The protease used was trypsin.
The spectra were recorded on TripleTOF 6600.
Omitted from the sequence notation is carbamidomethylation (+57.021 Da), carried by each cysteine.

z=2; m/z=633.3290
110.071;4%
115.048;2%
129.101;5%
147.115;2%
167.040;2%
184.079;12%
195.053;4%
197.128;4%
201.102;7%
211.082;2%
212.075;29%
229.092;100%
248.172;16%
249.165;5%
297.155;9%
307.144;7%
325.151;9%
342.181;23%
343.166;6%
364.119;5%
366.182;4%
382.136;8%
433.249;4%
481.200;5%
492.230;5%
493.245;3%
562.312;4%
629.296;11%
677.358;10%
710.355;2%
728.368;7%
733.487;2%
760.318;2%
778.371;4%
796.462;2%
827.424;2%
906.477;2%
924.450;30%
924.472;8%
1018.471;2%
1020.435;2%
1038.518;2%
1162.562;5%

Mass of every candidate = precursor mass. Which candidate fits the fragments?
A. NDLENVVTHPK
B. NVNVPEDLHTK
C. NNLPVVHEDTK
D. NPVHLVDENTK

Candidate C.

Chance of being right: 0.99
Peak assignments: 110.071 = immonium H | 129.101 = y1-H2O | 147.115 = y1 | 197.128 = PV internal | 201.102 = a2 | 211.082 = b2-H2O | 212.075 = b2-NH3 | 229.092 = b2 | 325.151 = b3-NH3 | 342.181 = b3 | 364.119 = HED-H2O internal | 366.182 = VHE internal | 382.136 = HED internal | 433.249 = PVVH internal | 481.200 = VHED internal | 492.230 = y4 | 629.296 = y5 | 710.355 = y6-H2O | 728.368 = y6 | 827.424 = y7 | 906.477 = y8-H2O | 924.472 = y8 | 1018.471 = b9